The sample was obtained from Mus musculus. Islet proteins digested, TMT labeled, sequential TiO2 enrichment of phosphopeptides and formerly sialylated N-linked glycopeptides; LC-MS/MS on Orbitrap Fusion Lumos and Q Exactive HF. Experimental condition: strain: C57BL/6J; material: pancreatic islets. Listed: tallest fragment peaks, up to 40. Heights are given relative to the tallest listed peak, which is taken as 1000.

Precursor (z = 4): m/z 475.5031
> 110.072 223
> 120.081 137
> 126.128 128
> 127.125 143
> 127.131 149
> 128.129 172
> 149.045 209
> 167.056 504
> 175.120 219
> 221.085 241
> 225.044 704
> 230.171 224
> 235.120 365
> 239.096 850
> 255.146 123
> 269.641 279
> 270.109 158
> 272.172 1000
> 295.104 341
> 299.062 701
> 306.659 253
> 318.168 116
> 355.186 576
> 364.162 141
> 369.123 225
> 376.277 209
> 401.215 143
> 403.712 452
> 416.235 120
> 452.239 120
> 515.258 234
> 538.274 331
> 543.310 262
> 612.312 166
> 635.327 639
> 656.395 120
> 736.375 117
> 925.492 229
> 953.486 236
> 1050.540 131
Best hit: PGN[Deamidated]VSRPPPFLTPHQ[Deamidated]PR (0.99)
PTMs: deamidation on N3 and deamidation on Q15; Elemental formula: C86H131N25O24; Bonds covered: 12 of 16; Taxon: Mus musculus
Peak labels: y1 = 175.120 | y2 = 272.172 | y3 = 401.215 | y4 = 538.274 | y4++ = 269.641 | y5 = 635.327 | y5++ = 318.168 | y6 = 736.375 | b3 = 270.109 | b6 = 612.312 | b6++ = 306.659 | b7++ = 355.186 | b8++ = 403.712 | b9++ = 452.239 | b10 = 1050.540 | y2-NH3 = 255.146 | internal PH = 235.120 | internal PHQ[Deamidated] = 364.162 | imm(H) = 110.072 | imm(F) = 120.081